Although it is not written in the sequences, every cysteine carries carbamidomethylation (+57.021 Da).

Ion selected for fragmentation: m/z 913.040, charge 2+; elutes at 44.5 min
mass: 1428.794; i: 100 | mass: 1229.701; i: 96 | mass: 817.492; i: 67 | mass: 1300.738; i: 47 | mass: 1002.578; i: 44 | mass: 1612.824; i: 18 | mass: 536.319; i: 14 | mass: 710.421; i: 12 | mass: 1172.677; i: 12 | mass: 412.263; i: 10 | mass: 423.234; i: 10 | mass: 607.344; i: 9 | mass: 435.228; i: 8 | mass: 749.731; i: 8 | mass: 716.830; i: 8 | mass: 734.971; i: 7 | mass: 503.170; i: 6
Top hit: VAILGAAGGIGQPLALLM(+31.99)K
Certainty: very likely
Also possible: none in contention
Modified residues: dioxidation on M18
Chemical formula: C82H145N21O23S
Monoisotopic mass: 1824.0543 Da
Share of listed intensity explained: 86%
Order taken from the database: V1-L4, G5-A6, G11-Q12, P13-L14, L17-K19
Peak identities:
mass: 1428.794; i: 100; assignment: y15 | mass: 1229.701; i: 96; assignment: y12 | mass: 817.492; i: 67; assignment: y7 | mass: 1300.738; i: 47; assignment: y13 | mass: 1002.578; i: 44; assignment: y9 | mass: 1612.824; i: 18; assignment: ? | mass: 536.319; i: 14; assignment: y4 | mass: 710.421; i: 12; assignment: b9 | mass: 1172.677; i: 12; assignment: y11 | mass: 412.263; i: 10; assignment: ? | mass: 423.234; i: 10; assignment: y3 | mass: 607.344; i: 9; assignment: y5 | mass: 435.228; i: 8; assignment: ? | mass: 749.731; i: 8; assignment: ? | mass: 716.830; i: 8; assignment: ? | mass: 734.971; i: 7; assignment: ? | mass: 503.170; i: 6; assignment: ?

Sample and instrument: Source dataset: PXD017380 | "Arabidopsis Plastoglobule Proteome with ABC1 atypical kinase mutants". Organism: Arabidopsis thaliana. Sample conditions: strain: Col-0; time: 2.5 weeks growth; medium: soil, 16 hour photoperiod. The proteins had been digested by trypsin. Instrument used: Q Exactive.